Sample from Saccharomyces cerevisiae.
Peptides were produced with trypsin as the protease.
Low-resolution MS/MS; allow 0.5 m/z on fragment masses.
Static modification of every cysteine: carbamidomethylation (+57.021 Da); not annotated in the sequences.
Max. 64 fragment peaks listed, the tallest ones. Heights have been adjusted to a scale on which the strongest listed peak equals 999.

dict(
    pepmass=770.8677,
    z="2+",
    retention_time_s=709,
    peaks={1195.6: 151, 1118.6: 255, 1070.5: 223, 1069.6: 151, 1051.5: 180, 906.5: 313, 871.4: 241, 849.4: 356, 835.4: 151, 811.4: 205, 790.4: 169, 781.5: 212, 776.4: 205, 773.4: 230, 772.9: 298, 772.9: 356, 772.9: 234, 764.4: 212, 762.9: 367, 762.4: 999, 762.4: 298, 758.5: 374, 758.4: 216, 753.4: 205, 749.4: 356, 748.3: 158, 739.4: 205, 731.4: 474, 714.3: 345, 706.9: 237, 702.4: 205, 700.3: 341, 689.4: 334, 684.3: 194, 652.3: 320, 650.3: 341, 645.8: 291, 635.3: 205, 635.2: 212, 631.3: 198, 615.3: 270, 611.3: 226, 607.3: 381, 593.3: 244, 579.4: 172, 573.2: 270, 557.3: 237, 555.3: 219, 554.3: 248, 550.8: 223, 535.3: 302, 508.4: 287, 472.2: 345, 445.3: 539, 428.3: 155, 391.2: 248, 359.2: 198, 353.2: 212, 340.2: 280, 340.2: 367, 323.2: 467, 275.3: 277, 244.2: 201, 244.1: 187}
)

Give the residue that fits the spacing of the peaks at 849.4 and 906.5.
The gap comes to 57.1. The residue that fits is glycine (G), residue mass 57.0.

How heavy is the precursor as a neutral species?
Mass (neutral) 1539.721 Da, computed as (m/z − 1.00728) × 2.

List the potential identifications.
GSVDLYGCGEDLKK (almost certain)

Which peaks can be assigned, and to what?
y2 275.3, y6 689.4, y7 849.4, y8 906.5, y9 1069.6, y9(2+) 535.3, b3 244.2, b4 359.2, b5 472.2, b6 635.2, y5-NH3 615.3, y9-H2O 1051.5

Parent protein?
Protein DOP1 (DOP1, Q03921), residues 1681 to 1694.

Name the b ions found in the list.
b3, b4, b5 and b6.

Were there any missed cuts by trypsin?
1 missed: after K13.

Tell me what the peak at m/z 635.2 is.
mz=635.2; ion=b6; description=the first 6 residues (GSVDLY), charge 1+